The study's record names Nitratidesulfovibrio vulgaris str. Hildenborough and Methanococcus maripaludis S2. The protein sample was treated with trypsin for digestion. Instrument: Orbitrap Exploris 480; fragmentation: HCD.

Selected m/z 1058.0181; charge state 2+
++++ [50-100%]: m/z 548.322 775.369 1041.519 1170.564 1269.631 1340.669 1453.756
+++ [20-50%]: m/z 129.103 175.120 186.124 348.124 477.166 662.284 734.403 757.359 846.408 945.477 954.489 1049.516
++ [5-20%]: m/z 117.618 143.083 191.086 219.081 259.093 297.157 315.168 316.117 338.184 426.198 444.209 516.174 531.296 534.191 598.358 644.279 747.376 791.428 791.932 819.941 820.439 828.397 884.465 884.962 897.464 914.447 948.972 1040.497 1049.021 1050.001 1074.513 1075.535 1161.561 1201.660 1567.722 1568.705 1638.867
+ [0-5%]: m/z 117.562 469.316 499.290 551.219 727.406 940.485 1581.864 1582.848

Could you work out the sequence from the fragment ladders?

Precursor m/z 1058.0181 at 2+ works out to 2114.022 Da neutral mass.

The y ions, taken from the C-terminus, build up from water plus a proton (19.018):
y1 175.120: +156.102 = R
y2 338.184: +163.064 = Y
y4 548.322: +210.138 = a gap that fits L/I + P (order open)
y5 734.403: +186.081 = W
y6 897.464: +163.061 = Y
y7 954.489: +57.025 = G
y8 1041.519: +87.030 = S
y9 1170.564: +129.045 = E
y10 1269.631: +99.067 = V
y11 1340.669: +71.038 = A
y12 1453.756: +113.087 = L/I
y13 1581.864: +128.108 = K
y14 1638.867: +57.003 = G
MH+ - last y ion: 476.16 = an open gap

In the b series, reading runs from the N-terminus and begins at a proton (1.007):
b2 219.081: +218.074 = a gap that fits A + M(+15.99), or M + S (order open)
b3 348.124: +129.043 = E
b4 477.166: +129.042 = E
b5 534.191: +57.025 = G
b6 662.284: +128.093 = K
b7 775.369: +113.085 = L/I
b8 846.408: +71.039 = A
b9 945.477: +99.069 = V
b10 1074.513: +129.036 = E
b11 1161.561: +87.048 = S
b 1567.722: +406.161 = an open gap

These singly charged ions give only part of the sequence: [218.074 Da]EEGKLAVESGYW[210.138 Da]YR. Any L could be I.

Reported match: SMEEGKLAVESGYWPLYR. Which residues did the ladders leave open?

218.074 Da is SM, whose residues add up to 218.073.
210.138 Da is PL, whose residues add up to 210.137.
The whole peptide comes to 2114.014 Da, against 2114.022 measured.

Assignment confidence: confident, 99%
Interpreted peaks: 175.120 y1; 186.124 internal GK; 191.086 a2; 219.081 b2; 259.093 internal EE; 297.157 internal EGK-H2O; 315.168 internal EGK; 316.117 internal EEG; 338.184 y2; 348.124 b3; 444.209 internal EEGK; 477.166 b4; 516.174 b5-H2O; 531.296 y4-NH3; 534.191 b5; 548.322 y4; 644.279 b6-H2O; 662.284 b6; 734.403 y5; 747.376 a7; 757.359 b7-H2O; 775.369 b7; 791.428 y13²⁺; 791.932 y13²⁺ isotope; 819.941 y14²⁺; 820.439 y14²⁺ isotope; 828.397 b8-H2O; 846.408 b8; 884.465 y15²⁺; 884.962 y15²⁺ isotope; 897.464 y6; 945.477 b9; 954.489 y7; 1041.519 y8; 1049.021 precursor-H2O²⁺; 1049.516 precursor-NH3²⁺; 1074.513 b10; 1161.561 b11; 1170.564 y9; 1269.631 y10; 1340.669 y11; 1453.756 y12; 1567.722 b14; 1581.864 y13; 1638.867 y14